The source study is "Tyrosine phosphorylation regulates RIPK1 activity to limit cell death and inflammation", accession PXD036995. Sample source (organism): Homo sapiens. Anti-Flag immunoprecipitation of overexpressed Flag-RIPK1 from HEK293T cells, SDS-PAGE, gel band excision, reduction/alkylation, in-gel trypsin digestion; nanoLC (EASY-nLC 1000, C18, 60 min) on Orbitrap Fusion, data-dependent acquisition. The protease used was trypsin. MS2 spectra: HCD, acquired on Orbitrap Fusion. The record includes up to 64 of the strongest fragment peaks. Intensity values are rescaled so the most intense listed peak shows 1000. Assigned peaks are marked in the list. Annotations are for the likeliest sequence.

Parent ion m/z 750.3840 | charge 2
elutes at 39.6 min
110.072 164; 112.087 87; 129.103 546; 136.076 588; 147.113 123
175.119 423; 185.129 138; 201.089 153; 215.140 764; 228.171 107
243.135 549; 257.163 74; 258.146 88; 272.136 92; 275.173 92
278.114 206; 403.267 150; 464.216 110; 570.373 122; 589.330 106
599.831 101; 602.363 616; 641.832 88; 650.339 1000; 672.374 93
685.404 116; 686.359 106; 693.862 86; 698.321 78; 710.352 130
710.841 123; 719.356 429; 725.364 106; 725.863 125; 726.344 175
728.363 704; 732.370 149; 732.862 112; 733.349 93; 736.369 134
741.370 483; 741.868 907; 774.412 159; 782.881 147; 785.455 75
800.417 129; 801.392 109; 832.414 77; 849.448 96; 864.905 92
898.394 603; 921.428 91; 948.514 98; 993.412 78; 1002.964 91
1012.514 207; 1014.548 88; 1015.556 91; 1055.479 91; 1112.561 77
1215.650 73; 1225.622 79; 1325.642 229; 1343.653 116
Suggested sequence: none found
Observed mass: 1498.753 Da